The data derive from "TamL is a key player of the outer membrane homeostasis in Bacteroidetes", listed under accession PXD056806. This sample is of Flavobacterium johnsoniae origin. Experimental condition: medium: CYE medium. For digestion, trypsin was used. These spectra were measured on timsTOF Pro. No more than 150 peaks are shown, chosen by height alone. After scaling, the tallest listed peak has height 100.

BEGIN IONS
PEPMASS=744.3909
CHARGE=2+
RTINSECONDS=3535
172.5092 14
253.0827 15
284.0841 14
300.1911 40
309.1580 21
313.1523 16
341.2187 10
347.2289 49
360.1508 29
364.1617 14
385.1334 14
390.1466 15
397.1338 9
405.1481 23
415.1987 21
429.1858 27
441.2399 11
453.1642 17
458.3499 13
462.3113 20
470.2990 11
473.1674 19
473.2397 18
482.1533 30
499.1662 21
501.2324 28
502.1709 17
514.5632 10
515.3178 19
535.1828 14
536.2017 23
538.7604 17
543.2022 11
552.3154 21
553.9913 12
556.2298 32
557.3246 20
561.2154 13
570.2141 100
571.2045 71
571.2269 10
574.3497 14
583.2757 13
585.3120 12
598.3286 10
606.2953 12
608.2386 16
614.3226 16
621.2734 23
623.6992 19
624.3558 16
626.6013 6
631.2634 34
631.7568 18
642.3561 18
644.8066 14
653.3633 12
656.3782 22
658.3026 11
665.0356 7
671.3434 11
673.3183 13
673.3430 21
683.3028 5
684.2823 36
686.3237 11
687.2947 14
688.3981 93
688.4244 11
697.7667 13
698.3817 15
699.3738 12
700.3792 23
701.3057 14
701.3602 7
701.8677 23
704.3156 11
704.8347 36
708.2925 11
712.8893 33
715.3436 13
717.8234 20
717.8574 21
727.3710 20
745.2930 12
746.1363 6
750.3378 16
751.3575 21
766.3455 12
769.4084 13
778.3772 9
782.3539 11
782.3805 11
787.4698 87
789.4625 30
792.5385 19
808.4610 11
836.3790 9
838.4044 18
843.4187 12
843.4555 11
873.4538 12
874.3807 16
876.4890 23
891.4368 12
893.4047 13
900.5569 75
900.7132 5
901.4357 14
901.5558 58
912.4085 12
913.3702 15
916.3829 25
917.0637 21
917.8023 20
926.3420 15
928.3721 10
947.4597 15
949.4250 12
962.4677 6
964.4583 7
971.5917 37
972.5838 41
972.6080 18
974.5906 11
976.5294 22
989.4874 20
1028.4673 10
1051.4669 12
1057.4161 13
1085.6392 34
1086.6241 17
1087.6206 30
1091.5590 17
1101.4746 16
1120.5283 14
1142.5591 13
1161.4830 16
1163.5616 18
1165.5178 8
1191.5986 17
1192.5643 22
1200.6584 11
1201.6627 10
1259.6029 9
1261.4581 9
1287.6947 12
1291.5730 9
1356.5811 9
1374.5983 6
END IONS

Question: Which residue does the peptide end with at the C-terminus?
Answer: It is lysine (K).

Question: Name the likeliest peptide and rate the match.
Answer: EASDNALVNNLSLK
Confidence in the match: confident

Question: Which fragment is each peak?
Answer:
| m/z | ion |
|---|---|
| 570.21 | b6-H2O+ |
| 688.40 | y6+ |
| 787.47 | y7+ |
| 900.56 | y8+ |
| 571.20 | b6-NH3+ |
| 901.56 | y8+ isotope |
| 347.23 | y3+ |
| 971.59 | y9+ |
| 684.28 | b7-NH3+ |
| 1085.64 | y10+ |
| 557.32 | y5-NH3+ |
| 385.13 | b4-H2O+ |
| 574.35 | y5+ |
| 701.31 | b7+ |
| 673.32 | a7+ |
| 1287.69 | y12+ |
| 1200.66 | y11+ |
| 782.38 | b8-H2O+ |
| 671.34 | y13-NH3++ |
| 1028.47 | b10+ |
| 1201.66 | y11+ isotope |
| 683.30 | b7-H2O+ |